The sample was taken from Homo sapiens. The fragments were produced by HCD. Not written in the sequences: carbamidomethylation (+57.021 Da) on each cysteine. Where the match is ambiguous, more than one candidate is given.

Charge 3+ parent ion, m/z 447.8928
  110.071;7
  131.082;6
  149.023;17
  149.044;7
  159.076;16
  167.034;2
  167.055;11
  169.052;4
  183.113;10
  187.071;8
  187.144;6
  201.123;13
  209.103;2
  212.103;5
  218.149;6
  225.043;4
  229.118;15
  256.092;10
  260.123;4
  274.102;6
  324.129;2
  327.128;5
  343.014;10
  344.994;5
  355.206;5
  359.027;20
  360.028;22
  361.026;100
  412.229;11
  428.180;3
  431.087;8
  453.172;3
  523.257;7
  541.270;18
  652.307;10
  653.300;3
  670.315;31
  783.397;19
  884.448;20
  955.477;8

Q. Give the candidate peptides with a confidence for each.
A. LDASATLEEGHAK
Estimated probability: 99%

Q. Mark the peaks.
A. 110.071 is Imm-H; 201.123 is a2; 218.149 is y2; 229.118 is b2; 256.092 is int DAS-H2O; 260.123 is int SAT; 274.102 is int DAS; 324.129 is int EGH; 355.206 is y3; 412.229 is y4; 453.172 is int EEGH; 523.257 is y5-H2O; 541.270 is y5; 652.307 is y6-H2O; 670.315 is y6; 783.397 is y7; 884.448 is y8; 955.477 is y9